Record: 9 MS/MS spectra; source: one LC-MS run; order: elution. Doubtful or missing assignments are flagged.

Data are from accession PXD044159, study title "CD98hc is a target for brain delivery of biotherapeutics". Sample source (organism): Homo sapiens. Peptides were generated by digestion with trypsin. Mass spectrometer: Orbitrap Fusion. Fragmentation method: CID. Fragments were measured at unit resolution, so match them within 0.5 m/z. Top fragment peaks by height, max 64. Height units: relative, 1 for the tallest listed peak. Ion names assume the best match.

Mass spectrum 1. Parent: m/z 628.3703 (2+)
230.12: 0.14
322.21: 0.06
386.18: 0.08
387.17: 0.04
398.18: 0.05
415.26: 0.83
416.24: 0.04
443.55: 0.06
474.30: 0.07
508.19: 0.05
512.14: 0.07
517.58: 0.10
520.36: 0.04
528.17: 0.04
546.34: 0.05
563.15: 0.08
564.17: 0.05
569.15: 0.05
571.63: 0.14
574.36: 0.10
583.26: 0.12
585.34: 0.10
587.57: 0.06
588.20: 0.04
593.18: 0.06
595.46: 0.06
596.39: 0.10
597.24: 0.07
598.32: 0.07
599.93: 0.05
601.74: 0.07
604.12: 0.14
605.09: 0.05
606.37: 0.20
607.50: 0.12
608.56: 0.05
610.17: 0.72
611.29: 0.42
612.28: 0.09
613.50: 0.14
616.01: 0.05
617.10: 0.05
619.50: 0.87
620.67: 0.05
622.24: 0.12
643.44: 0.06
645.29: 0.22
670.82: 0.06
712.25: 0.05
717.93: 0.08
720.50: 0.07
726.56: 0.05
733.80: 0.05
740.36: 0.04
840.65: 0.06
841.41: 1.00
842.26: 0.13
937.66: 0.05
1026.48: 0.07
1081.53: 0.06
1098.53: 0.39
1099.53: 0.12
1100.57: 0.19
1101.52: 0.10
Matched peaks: {"645.29": "y6", "841.41": "y8 +PV", "599.93": "y9++ +K(tmt)", "415.26": "b2 +GK(tmt)", "937.66": "b7", "1081.53": "b9 +GS", "398.18": "b2-NH3", "583.26": "a4", "619.50": "parent-H2O++", "416.24": "b2 13C", "842.26": "y8 13C"}
Top hit: GK(tmt)PVPTQGSR
How sure: 0.99
Elemental formula: C51[13C]4H95N16[15N]O16; Calculated mass: 1254.7247 Da; Precursor mass error: +1.1 ppm; Matched intensity: 39%; Backbone bonds with an ion: 5 of 9; From protein: 2',3'-cyclic-nucleotide 3'-phosphodiesterase (CNP, P09543)

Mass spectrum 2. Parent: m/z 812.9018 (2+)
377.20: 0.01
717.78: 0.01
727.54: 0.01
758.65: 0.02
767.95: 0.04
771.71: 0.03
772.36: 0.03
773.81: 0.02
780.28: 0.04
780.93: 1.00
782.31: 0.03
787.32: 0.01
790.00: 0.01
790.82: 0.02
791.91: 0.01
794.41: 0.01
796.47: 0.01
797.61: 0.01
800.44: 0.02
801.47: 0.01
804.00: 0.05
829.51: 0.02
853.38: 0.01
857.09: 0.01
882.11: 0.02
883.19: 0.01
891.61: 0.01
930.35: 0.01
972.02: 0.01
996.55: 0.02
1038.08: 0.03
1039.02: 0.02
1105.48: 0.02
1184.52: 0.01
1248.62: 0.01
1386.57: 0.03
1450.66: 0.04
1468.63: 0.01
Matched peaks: {"772.36": "y8", "1450.66": "b13", "804.00": "parent-H2O++"}
Top hit: (tmt)-FM(ox)GNTGPTGAVGDR
How sure: 0.85
Not ruled out: something else, probability 0.15
Elemental formula: C65[13C]4H110N19[15N]O23S; Calculated mass: 1623.7878 Da; Precursor mass error: +0.8 ppm; Matched intensity: 7%; Backbone bonds with an ion: 2 of 13; From protein: Collagen alpha-2(IV) chain (COL4A2, P08572); Specificity: one end was not made by the enzyme

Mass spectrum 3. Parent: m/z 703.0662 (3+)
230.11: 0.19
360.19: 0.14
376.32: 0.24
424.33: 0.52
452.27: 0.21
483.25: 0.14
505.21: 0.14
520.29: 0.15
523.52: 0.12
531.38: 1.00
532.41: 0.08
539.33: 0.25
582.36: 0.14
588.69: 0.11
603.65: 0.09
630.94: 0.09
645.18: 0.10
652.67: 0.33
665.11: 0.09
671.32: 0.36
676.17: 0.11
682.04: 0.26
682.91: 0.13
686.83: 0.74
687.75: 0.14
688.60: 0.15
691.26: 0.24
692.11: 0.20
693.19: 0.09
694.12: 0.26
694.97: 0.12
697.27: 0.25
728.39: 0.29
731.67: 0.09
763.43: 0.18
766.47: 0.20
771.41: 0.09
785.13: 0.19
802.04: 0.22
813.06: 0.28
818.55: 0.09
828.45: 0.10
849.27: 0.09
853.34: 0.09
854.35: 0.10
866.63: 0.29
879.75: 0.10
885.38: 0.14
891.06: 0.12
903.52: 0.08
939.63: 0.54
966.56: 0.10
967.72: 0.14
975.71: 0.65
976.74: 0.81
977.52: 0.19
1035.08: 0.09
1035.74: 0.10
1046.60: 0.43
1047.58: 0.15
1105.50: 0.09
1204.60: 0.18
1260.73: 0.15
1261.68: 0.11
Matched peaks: {"376.32": "y1 +K(tmt)", "505.21": "y2 +E", "691.26": "y4 +GE", "424.33": "y5++ +R", "531.38": "y7++ +VD", "645.18": "y9++ +ID", "763.43": "y11++ +HV", "813.06": "y12++ +V", "891.06": "y14++ +GV", "483.25": "b3 +(tmt)-PGV", "582.36": "b4 +V", "360.19": "b5++ +H", "818.55": "b6 +V", "1046.60": "b8 +ID", "1260.73": "b10 +VD", "630.94": "b10++", "802.04": "b13++ +RGE", "866.63": "b14++ +E", "697.27": "parent-H2O+++", "1047.58": "b8 13C", "1261.68": "b10 13C"}
Top hit: (tmt)-PGVVHVIDVDRGEEK(tmt)
How sure: 0.99
Elemental formula: C87[13C]8H157N23[15N]2O28; Calculated mass: 2106.1839 Da; Precursor mass error: -3.4 ppm; Matched intensity: 37%; Backbone bonds with an ion: 10 of 14; From protein: Aquaporin-4 (AQP4, P55087)

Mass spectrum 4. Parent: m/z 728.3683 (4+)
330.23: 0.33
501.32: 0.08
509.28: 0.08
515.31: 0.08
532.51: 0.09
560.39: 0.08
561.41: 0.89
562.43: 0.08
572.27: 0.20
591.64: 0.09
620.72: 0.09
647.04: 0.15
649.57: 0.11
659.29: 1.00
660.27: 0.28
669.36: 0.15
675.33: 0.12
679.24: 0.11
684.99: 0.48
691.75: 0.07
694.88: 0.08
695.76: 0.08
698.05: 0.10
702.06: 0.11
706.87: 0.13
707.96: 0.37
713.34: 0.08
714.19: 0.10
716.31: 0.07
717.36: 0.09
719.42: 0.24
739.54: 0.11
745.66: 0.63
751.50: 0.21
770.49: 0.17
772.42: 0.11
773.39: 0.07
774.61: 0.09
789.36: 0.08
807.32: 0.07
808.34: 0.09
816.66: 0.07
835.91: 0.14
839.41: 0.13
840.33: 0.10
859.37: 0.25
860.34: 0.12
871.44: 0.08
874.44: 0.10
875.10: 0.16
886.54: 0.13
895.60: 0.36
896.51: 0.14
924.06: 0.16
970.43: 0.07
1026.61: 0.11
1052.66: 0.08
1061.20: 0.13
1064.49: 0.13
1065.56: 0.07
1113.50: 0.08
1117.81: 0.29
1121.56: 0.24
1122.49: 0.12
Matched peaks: {"659.29": "y6", "330.23": "y6++", "772.42": "y7 +I", "859.37": "y8 +S", "713.34": "y14++", "895.60": "y18++", "924.06": "y19++ +G", "515.31": "b3 +(tmt)-GDI", "572.27": "b4 +G", "669.36": "b5 +P", "839.41": "b7 +P(ox)G", "1064.49": "b9 +PQ", "561.41": "b10++ +G", "694.88": "b13++ +PP(ox)G", "807.32": "b15++ +PQ", "835.91": "b16++ +G", "970.43": "b19++ +PNG", "1026.61": "b20++ +L", "1061.20": "b21-H2O++", "1121.56": "b10 or y23++", "660.27": "y6 13C", "860.34": "y8 13C", "1065.56": "b9 13C"}
Top hit: (tmt)-GDIGPP(ox)GPQGPP(ox)GPQGPNGLSIP(ox)GEQGR
How sure: 0.35
Not ruled out: something else, probability 0.65

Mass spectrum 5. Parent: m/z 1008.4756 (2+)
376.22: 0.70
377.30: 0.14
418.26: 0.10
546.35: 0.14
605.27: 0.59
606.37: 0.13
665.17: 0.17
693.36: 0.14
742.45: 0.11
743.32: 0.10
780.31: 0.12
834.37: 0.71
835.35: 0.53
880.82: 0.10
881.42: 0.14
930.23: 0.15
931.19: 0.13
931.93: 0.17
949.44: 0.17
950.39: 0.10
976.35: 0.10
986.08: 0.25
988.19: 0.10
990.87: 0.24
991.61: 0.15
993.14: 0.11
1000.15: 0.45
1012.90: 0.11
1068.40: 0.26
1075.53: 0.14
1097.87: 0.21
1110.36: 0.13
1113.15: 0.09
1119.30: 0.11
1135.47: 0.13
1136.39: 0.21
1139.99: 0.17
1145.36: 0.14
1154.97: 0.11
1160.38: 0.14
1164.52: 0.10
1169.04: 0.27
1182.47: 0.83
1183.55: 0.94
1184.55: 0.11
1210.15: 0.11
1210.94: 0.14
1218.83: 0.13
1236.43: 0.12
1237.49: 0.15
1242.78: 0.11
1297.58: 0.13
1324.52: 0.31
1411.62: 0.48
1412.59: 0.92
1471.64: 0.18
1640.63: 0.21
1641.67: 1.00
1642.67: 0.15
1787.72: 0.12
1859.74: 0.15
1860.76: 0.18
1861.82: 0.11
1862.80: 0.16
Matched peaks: {"376.22": "y1 +K(tmt)", "605.27": "y3 +ND", "834.37": "y5 +ND", "949.44": "y6 +D", "1135.47": "y7 +W", "1236.43": "y8 +T", "418.26": "b2 +(tmt)-GM", "546.35": "b3 +Q", "693.36": "b4 +F", "780.31": "b5 +S", "881.42": "b6 +T", "1182.47": "b8 +WD", "1411.62": "b10 +ND", "1640.63": "b12 +ND", "1164.52": "b8-H2O", "377.30": "y1 13C", "606.37": "y3 13C", "950.39": "y6 13C"}
Top hit: (tmt)-GMQFSTWDNDNDK(tmt)
How sure: 0.99
Elemental formula: C81[13C]8H132N20[15N]2O29S; Calculated mass: 2014.9460 Da; Precursor mass error: -4.7 ppm; Matched intensity: 34%; Backbone bonds with an ion: 9 of 12; From protein: Fibrinogen gamma chain (FGG, P02679); Specificity: one end was not made by the enzyme

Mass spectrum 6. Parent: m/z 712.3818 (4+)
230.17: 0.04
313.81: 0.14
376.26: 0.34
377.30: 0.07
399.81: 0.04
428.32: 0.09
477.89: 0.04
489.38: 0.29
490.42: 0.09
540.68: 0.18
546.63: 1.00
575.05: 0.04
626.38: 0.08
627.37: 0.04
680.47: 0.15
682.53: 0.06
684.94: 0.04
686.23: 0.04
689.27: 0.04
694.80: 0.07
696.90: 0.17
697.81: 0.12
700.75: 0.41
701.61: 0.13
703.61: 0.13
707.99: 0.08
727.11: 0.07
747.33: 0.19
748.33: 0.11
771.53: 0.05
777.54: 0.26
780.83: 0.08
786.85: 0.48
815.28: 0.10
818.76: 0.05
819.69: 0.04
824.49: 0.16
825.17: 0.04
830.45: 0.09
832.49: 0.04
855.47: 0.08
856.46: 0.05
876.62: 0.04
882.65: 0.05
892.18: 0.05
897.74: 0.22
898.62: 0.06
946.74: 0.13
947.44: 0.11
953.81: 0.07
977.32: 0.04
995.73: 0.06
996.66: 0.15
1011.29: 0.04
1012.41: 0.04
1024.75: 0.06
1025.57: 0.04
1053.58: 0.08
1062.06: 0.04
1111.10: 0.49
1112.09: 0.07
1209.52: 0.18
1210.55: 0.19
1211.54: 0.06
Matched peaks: {"376.26": "y1 +K(tmt)", "489.38": "y2 +I", "626.38": "y3 +H", "313.81": "y3++", "399.81": "y5++ +GD", "855.47": "y6 +G", "428.32": "y6++", "477.89": "y7++ +V", "546.63": "y13+++", "700.75": "y17+++", "830.45": "y21+++", "747.33": "b5", "1209.52": "b9", "727.11": "b11++ +SR", "882.65": "b14++ +PLT", "947.44": "b15++ +Q(deam)", "996.66": "b16++ +V", "1053.58": "b18++ +GG", "1111.10": "b19++ +D", "786.85": "b20+++ +H", "707.99": "parent-H2O++++", "377.30": "y1 13C", "490.42": "y2 13C", "627.37": "y3 13C", "748.33": "b5 13C", "856.46": "y6 13C"}
Top hit: (tmt)-EATTDFTVDSRPLTQ(deam)VGGDHIK(tmt)
How sure: 0.50
Not ruled out: (tmt)-EATTDFTVDSRPLTQVGGDHIK(tmt) selected as M+1, probability 0.25; something else, probability 0.25

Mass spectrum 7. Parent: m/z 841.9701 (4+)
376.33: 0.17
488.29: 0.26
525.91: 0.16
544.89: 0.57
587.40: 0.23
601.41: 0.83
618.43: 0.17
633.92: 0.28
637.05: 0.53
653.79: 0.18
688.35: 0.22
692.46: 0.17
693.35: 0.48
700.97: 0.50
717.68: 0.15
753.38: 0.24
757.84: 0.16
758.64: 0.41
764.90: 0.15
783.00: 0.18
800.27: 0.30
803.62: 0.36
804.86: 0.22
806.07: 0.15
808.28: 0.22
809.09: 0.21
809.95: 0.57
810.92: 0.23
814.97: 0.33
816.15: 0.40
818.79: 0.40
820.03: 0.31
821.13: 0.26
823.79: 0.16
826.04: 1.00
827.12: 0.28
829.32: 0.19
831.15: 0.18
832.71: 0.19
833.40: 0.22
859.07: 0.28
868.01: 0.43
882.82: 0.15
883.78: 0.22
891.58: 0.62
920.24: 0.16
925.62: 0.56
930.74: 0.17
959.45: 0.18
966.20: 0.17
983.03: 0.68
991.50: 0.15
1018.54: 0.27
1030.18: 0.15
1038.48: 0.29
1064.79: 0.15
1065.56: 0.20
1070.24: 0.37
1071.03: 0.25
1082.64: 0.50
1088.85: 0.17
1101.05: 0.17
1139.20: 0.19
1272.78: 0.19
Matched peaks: {"376.33": "y1 +K(tmt)", "693.35": "y4 +SET", "808.28": "y5 +D", "1018.54": "y7 +PI", "803.62": "y10++ +TEK(tmt)", "868.01": "y11++ +E", "925.62": "y12++ +N(deam)", "983.03": "y13++ +D", "1082.64": "y15++ +AQ", "1139.20": "y16++ +I", "587.40": "b1 +(tmt)-K(tmt)", "488.29": "b4++ +PYQ", "1088.85": "b5 +L", "544.89": "b5++", "601.41": "b6++ +I", "1272.78": "b7 +A", "637.05": "b7++", "700.97": "b8++ +Q", "758.64": "b9++ +D", "816.15": "b10++ +N(deam)", "891.58": "b17+++"}
Top hit: (tmt)-K(tmt)PYQLIAQDN(deam)ETEK(tmt)PIDSETK(tmt)
How sure: 0.98
Elemental formula: C138[13C]16H250N30[15N]4O48; Calculated mass: 3363.8585 Da; Precursor mass error: -2.1 ppm; Matched intensity: 45%; Backbone bonds with an ion: 13 of 20; From protein: Excitatory amino acid transporter 1 (SLC1A3, P43003)

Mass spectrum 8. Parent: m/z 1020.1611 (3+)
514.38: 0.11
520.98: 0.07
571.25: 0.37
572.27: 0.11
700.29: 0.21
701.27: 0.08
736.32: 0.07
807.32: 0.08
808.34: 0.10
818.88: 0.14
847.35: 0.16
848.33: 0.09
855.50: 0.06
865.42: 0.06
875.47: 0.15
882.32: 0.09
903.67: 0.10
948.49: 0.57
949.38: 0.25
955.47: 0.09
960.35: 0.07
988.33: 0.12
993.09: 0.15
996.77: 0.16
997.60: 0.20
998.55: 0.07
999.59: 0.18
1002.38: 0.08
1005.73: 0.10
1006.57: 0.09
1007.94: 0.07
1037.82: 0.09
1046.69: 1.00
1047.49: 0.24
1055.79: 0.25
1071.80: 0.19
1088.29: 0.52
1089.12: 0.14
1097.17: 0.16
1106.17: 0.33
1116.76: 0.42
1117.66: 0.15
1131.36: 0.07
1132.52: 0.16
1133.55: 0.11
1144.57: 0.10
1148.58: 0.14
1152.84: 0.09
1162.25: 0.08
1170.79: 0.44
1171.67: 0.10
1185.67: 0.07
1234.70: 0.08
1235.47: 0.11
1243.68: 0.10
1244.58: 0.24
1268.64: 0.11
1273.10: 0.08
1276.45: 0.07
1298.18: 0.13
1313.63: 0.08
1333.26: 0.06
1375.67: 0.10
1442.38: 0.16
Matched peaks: {"514.38": "y4", "571.25": "y5 +G", "700.29": "y6 +E", "847.35": "y7 +F", "948.49": "y8 +T", "1047.49": "y9 +V", "1148.58": "y10 +T", "1276.45": "y11 +Q", "855.50": "b5", "1132.52": "b7 +NY", "1375.67": "b9 +DQ", "955.47": "b14++", "1055.79": "b16++ +TV", "1106.17": "b17++ +T", "1442.38": "b23++", "882.32": "b13-H2O++", "1046.69": "b16-H2O++", "1097.17": "b17-H2O++", "1170.79": "b18-H2O++", "572.27": "y5 13C", "701.27": "y6 13C", "848.33": "y7 13C", "949.38": "y8 13C", "1133.55": "b7 13C"}
Top hit: (tmt)-TLTYFNYDQSGDFQTVTFEGPEIR selected as M+1
How sure: 0.85
Not ruled out: something else, probability 0.15
Elemental formula: C136[13C]4H202N31[15N]O45; Calculated mass: 3056.4606 Da; Matched intensity: 51%; Backbone bonds with an ion: 12 of 23; From protein: Collagen alpha-1(XIV) chain (COL14A1, Q05707)

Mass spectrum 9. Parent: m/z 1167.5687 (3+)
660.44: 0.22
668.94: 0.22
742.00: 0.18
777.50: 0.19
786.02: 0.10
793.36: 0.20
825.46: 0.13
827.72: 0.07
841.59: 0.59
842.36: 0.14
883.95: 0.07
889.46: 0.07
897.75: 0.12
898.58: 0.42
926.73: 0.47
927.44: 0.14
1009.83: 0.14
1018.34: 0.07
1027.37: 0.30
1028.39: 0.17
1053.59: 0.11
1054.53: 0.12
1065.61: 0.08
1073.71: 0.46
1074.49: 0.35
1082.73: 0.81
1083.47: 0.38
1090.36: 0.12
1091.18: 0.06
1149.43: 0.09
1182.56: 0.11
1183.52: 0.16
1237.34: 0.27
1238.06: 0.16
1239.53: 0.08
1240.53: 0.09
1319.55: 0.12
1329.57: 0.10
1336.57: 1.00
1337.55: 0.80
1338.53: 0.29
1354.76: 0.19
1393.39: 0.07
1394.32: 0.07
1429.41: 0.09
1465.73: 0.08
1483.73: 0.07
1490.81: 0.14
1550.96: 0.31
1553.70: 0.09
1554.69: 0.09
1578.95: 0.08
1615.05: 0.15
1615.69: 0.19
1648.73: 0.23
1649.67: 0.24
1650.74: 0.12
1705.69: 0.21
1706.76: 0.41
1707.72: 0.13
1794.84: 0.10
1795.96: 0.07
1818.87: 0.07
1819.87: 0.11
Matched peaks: {"1027.37": "y9", "1239.53": "y11 +PD", "1336.57": "y12 +P", "668.94": "y12++", "1465.73": "y13 +Q(deam)", "825.46": "y15++ +PS", "1706.76": "y16 +G", "1819.87": "y17 +L", "1354.76": "y24++", "1578.95": "y28++", "793.36": "b5", "1053.59": "b7 +FI", "1182.56": "b8 +E", "1319.55": "b9 +H", "660.44": "b9++", "742.00": "b10++ +Y", "1553.70": "b11 +A", "777.50": "b11++", "841.59": "b12++ +Q", "1794.84": "b13 +L", "926.73": "b14++ +G", "1018.34": "b16++ +PS", "1083.47": "b17++ +Q(deam)", "1237.34": "b20++ +PPD", "1329.57": "b22++ +LA", "1429.41": "b24++ +QA", "1550.96": "b26++ +QD", "1615.69": "b27++ +E", "1028.39": "y9 13C", "1337.55": "y12 13C", "1554.69": "b11 13C", "1707.72": "y16 13C", "1795.96": "b13 13C"}
Top hit: (tmt)-DYLGDFIEHYAQLGPSQ(deam)PPDLAQAQDEPR
How sure: 0.50
Not ruled out: (tmt)-DYLGDFIEHYAQLGPSQPPDLAQ(deam)AQDEPR, probability 0.20; (tmt)-DYLGDFIEHYAQLGPSQPPDLAQAQ(deam)DEPR, probability 0.15
From protein: Transcriptional activator protein Pur-alpha (PURA, Q00577)